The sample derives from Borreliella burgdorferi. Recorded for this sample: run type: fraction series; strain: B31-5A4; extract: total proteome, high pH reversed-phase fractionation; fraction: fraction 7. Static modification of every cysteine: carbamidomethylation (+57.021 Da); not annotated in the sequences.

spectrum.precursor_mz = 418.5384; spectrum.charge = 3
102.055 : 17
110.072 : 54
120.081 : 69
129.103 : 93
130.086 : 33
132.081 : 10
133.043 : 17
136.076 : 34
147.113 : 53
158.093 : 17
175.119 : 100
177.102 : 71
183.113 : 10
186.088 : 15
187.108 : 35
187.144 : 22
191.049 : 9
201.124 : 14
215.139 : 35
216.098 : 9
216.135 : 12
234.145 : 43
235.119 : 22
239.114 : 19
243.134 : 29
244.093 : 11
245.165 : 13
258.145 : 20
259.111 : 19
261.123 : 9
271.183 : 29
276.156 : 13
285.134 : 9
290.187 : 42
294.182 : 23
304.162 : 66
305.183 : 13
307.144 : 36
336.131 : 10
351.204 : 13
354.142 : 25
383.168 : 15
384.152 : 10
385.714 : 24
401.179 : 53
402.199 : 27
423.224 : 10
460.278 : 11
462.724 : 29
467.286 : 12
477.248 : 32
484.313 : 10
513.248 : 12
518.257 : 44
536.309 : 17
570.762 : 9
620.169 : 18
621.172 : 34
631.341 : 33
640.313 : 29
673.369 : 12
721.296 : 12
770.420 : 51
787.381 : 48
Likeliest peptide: LDTHFYGLCK
Conf.: 99%
Mods: only the fixed ones
Formula: C57H84N14O16S
Calculated monoisotopic mass: 1252.5910 Da
Precursor mass error: +1.9 ppm
Intensity explained: 34%
Bond coverage: 8 of 9
Measured neutral mass: 1252.593 Da
Fragment assignments: y1 at 147.113 | y2 at 307.144 | y4 at 477.248 | y5 at 640.313 | y6 at 787.381 | y7²⁺ at 462.724 | y8²⁺ at 513.248 | y9²⁺ at 570.762 | y1-H2O at 129.103 | y1-NH3 at 130.086 | a2 at 201.124 | int. DTH-H2O at 336.131 | int. DTH at 354.142 | imm. H at 110.072 | imm. F at 120.081 | imm. C(cam) at 133.043 | imm. Y at 136.076